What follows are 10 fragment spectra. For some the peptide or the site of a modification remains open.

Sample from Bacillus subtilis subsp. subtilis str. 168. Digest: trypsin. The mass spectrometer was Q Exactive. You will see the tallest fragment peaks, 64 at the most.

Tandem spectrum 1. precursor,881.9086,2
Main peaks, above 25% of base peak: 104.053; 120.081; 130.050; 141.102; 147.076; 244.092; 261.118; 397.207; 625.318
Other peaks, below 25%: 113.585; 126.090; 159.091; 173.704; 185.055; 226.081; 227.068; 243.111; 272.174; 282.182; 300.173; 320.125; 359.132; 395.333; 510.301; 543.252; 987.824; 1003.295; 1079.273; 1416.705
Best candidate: LWGDAPLADLDFGMNQ - 90%
PTMs: none | Calculated mass: 1761.8032 Da | Explained intensity: 75% | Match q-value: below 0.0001 | Protein match: Ribosomal silencing factor RsfS (rsfS, P54457) | Protein positions: 103-118
Ions assigned: 104.053 = imm(M), 120.081 = imm(F), 130.050 = y1-NH3, 147.076 = y1, 159.091 = imm(W), 243.111 = y2-H2O, 244.092 = y2-NH3, 261.118 = y2, 272.174 = a2, 282.182 = int APL, 300.173 = b2, 320.125 = int DFG, 359.132 = int WGD, 397.207 = int DAPL, 543.252 = b5, 625.318 = int PLADLD

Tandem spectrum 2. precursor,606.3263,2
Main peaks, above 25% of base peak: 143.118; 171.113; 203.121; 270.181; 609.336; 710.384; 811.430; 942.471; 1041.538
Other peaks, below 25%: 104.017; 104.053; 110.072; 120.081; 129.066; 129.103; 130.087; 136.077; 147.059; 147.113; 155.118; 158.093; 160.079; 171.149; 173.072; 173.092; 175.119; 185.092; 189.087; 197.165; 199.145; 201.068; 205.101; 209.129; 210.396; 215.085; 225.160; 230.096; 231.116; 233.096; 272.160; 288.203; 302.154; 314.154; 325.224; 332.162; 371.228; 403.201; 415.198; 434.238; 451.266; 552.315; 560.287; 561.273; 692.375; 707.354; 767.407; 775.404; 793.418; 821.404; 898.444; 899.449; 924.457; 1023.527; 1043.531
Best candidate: AVVMTTGTYLR - 99%
PTMs: none | Calculated mass: 1210.6380 Da | Explained intensity: 86% | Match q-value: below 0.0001 | Protein match: tRNA uridine 5-carboxymethylaminomethyl modification enzyme MnmG (mnmG, P25812) | Protein positions: 151-161
Ions assigned: 104.053 = imm(M), 136.077 = imm(Y), 143.118 = a2, 158.093 = y1-NH3, 171.113 = b2, 171.149 = int VV-CO, 175.119 = y1, 199.145 = int VV, 203.121 = int VM-CO, 205.101 = int MT-CO, 215.085 = int MT-H2O, 231.116 = int VM, 233.096 = int MT, 270.181 = b3, 288.203 = y2, 314.154 = int VMT-H2O, 332.162 = int VMT, 434.238 = y3-NH3, 451.266 = y3, 552.315 = y4, 609.336 = y5, 692.375 = y6-H2O, 710.384 = y6, 793.418 = y7-H2O, 811.430 = y7, 924.457 = b9, 942.471 = y8, 1023.527 = y9-H2O, 1041.538 = y9

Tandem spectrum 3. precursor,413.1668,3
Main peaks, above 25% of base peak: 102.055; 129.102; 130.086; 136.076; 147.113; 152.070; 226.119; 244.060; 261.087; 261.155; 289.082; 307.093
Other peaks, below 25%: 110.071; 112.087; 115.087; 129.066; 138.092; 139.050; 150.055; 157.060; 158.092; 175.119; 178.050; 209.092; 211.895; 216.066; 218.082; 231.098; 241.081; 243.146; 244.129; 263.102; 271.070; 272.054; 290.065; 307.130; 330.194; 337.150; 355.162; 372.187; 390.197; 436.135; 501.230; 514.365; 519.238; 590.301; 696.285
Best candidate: (ac)-SMAYEEYM(ox)R - 70%; or (ac)-SM(ox)AYEEYMR - 5%
The site of the modification is ambiguous.
Ions assigned (best match): 102.055 = a1, 112.087 = imm(R-NH3), 136.076 = imm(Y), 158.092 = y1-NH3, 175.119 = y1, 261.087 = b2

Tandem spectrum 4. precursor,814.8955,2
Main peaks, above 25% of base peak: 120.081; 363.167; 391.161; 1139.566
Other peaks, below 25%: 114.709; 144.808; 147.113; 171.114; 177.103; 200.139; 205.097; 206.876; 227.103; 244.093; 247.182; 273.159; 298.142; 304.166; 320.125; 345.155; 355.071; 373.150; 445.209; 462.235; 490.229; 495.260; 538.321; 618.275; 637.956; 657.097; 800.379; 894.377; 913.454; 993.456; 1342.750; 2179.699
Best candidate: ADGFVPELYDFEVK - 90%
PTMs: none | Calculated mass: 1627.7770 Da | Explained intensity: 77% | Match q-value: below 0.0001 | Protein match: Teichoic acid poly(glycerol phosphate) polymerase (tagF, P13485) | Protein positions: 236-249
Ions assigned: 120.081 = imm(F), 147.113 = y1, 177.103 = int GF-CO, 205.097 = int GF, 227.103 = int PE, 244.093 = b3, 304.166 = int GFV, 320.125 = int DGF, 363.167 = a4, 373.150 = b4-H2O, 391.161 = b4, 462.235 = a5, 490.229 = b5, 618.275 = int PELYD, 800.379 = y6, 913.454 = y7, 1139.566 = y9

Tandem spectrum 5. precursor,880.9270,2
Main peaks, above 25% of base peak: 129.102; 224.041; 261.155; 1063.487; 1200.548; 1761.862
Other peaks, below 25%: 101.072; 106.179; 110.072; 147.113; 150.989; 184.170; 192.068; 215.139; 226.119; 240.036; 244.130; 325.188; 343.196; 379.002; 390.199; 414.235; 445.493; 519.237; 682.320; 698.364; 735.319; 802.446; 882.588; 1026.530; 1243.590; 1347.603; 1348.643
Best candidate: LTQAFHGSAITDEENK - 99%
PTMs: none | Calculated mass: 1759.8377 Da | Explained intensity: 56% | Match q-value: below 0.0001 | Protein match: UPF0173 metal-dependent hydrolase YtkL (ytkL, Q795U4) | Protein positions: 103-118
Ions assigned: 101.072 = imm(Q), 110.072 = imm(H), 129.102 = y1-H2O, 147.113 = y1, 215.139 = b2, 244.130 = y2-NH3, 261.155 = y2, 325.188 = b3-H2O, 343.196 = b3, 390.199 = y3, 414.235 = b4, 519.237 = y4, 698.364 = b6, 735.319 = y6, 1026.530 = b10, 1063.487 = y10, 1200.548 = y11, 1347.603 = y12

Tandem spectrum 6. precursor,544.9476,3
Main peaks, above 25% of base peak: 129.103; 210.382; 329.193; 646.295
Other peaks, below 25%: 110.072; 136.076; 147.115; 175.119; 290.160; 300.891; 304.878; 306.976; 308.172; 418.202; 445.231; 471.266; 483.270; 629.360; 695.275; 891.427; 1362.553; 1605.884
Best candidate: GLHHIALSGTPMENR - 90%
PTMs: none | Calculated mass: 1631.8202 Da | Explained intensity: 31% | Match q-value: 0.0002 | Protein match: Putative ATP-dependent helicase/translocase YwqA (ywqA, P94593) | Protein positions: 597-611
Ions assigned: 110.072 = imm(H), 175.119 = y1, 290.160 = b3-H2O, 308.172 = b3, 418.202 = y3, 445.231 = b4, 629.360 = b6, 646.295 = y5

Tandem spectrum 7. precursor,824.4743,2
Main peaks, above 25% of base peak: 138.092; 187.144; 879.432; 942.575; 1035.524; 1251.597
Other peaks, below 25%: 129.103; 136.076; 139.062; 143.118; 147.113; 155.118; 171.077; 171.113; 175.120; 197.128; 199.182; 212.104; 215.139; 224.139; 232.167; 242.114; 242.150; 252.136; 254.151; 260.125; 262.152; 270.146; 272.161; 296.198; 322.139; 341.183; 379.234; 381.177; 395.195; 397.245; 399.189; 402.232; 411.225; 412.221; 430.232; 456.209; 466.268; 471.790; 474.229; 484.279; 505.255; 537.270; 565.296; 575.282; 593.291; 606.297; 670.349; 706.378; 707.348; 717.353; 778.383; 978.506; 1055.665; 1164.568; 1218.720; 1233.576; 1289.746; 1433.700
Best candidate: GITSAYLPLSATAVKR - 90%
PTMs: none | Calculated mass: 1646.9356 Da | Explained intensity: 27% | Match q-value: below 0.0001 | Protein match: Uncharacterized aminotransferase YhxA (yhxA, P33189) | Protein positions: 284-299
Ions assigned: 136.076 = imm(Y), 143.118 = a2, 171.113 = b2, 175.120 = y1, 242.114 = int TSA-H2O, 254.151 = b3-H2O, 260.125 = int TSA, 272.161 = b3, 322.139 = int SAY, 341.183 = b4-H2O, 402.232 = a5, 412.221 = b5-H2O, 430.232 = b5, 471.790 = y9^2+, 565.296 = a6, 575.282 = b6-H2O, 593.291 = b6, 706.378 = b7, 942.575 = y9, 1055.665 = y10, 1218.720 = y11, 1289.746 = y12

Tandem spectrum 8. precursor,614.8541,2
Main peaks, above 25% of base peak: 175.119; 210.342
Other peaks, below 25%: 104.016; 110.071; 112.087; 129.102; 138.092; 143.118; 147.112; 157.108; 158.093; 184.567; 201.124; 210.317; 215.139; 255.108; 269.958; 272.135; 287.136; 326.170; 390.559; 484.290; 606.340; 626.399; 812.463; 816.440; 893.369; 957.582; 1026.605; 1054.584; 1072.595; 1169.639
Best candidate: RDIVIQSLER - 99%
PTMs: none | Calculated mass: 1227.6935 Da | Explained intensity: 63% | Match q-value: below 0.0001 | Protein match: Uncharacterized RNA methyltransferase YfjO (yfjO, O31545) | Protein positions: 106-115
Ions assigned: 112.087 = imm(R-NH3), 157.108 = y1-H2O, 158.093 = y1-NH3, 175.119 = y1, 201.124 = int SL, 255.108 = b2-NH3, 272.135 = b2, 287.136 = y2-NH3, 484.290 = b4, 606.340 = p-NH3^2+, 812.463 = b7, 957.582 = y8, 1054.584 = b9, 1072.595 = y9

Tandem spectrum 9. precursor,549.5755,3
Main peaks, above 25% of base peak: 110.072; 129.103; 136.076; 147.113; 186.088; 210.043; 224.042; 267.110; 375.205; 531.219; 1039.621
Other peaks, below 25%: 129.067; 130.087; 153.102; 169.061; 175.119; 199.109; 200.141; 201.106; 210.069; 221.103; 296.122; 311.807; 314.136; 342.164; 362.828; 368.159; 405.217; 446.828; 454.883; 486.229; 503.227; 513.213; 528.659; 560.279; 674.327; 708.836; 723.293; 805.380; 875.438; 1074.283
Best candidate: HETYPTDENGQPMK - 99%
PTMs: none | Calculated mass: 1645.7042 Da | Explained intensity: 65% | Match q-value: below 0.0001 | Protein match: Uncharacterized protein YwqG (ywqG, P96719) | Protein positions: 48-61
Ions assigned: 110.072 = imm(H), 129.103 = y1-H2O, 130.087 = y1-NH3, 136.076 = imm(Y), 147.113 = y1, 186.088 = int GQ, 199.109 = int PT, 267.110 = b2, 296.122 = int PTD-H2O, 314.136 = int PTD, 368.159 = b3, 375.205 = y3, 503.227 = a4, 513.213 = b4-H2O, 531.219 = b4, 560.279 = y5, 674.327 = y6

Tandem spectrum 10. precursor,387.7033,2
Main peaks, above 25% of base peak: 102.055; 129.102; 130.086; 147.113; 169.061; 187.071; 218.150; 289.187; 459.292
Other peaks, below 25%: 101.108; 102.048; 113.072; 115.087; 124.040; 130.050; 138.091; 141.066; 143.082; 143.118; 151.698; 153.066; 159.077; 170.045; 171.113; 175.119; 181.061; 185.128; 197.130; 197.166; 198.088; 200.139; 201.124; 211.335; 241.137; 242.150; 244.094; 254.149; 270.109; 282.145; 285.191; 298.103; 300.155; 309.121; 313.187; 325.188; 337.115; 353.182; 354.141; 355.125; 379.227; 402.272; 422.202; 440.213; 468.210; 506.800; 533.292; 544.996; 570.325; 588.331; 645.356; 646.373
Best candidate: EGEGIAAK - 99%
PTMs: none | Calculated mass: 773.3919 Da | Explained intensity: 80% | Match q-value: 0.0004 | Protein match: Negative regulator of genetic competence ClpC/MecB (clpC, P37571) | Protein positions: 41-48
Ions assigned: 101.108 = imm(K), 102.055 = a1, 115.087 = int AA-CO, 129.102 = y1-H2O, 130.086 = y1-NH3, 143.082 = int AA, 143.118 = int GI-CO, 147.113 = y1, 159.077 = a2, 169.061 = b2-H2O, 171.113 = int GI, 185.128 = int IA, 187.071 = b2, 200.139 = y2-H2O, 201.124 = y2-NH3, 218.150 = y2, 242.150 = int GIA, 244.094 = int GEG, 282.145 = int EGI-H2O, 289.187 = y3, 298.103 = b3-H2O, 300.155 = int EGI, 313.187 = int GIAA, 355.125 = b4-H2O, 402.272 = y4, 459.292 = y5, 468.210 = b5-H2O, 570.325 = y6-H2O, 588.331 = y6, 645.356 = y7